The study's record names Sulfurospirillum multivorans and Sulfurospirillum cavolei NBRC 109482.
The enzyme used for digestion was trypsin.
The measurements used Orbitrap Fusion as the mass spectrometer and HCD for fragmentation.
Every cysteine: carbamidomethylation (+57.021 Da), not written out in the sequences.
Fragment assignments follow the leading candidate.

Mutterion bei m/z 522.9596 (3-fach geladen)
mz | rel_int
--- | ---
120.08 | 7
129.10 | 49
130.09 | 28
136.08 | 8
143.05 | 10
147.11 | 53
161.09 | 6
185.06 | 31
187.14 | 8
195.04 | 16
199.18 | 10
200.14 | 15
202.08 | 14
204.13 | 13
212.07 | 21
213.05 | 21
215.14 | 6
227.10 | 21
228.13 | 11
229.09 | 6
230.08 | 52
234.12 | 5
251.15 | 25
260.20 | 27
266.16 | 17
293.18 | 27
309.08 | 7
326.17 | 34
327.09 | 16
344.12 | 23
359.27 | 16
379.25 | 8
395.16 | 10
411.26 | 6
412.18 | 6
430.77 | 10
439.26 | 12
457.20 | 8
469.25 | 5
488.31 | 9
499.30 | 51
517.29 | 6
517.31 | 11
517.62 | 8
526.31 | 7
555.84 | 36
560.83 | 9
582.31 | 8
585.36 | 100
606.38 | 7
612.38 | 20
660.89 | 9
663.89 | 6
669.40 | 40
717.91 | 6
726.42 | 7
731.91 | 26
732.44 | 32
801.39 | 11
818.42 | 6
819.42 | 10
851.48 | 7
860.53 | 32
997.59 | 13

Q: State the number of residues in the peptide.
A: Its length is 13 residues.

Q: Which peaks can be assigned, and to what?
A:
147.11 y1 +K
260.20 y2 +I
359.27 y3 +V
488.31 y4 +E
585.36 y5 +P
293.18 y5^2
732.44 y6 +F
860.53 y7 +K
430.77 y7^2
997.59 y8 +H
499.30 y8^2
555.84 y9^2 +L
612.38 y10^2 +I
669.40 y11^2 +N
726.42 y12^2 +N
230.08 b2 +DN
344.12 b3 +N
457.20 b4 +I
129.10 y1-18
130.09 y1-17
660.89 y11-17^2
717.91 y12-17^2
212.07 b2-18
213.05 b2-17
327.09 b3-17
818.42 b7-17
202.08 a2
517.29 precursor-17^3
200.14 internal-NI-28
227.10 internal-PE
228.13 internal-NI
229.09 internal-NN
251.15 internal-LH
266.16 internal-HK
326.17 internal-PEV
379.25 internal-LHK
439.26 internal-PEVI
526.31 internal-LHKF
120.08 Imm-F
517.62 precursor-17^3 iso1

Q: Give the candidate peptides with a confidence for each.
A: DNNILHKFPEVIK
Est. probability: 99%
Alternative assignments: none

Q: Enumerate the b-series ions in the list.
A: b2, b3 and b4.

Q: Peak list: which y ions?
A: y1, y2, y3, y4, y5, y6, y7, y8, y9, y10, y11 and y12.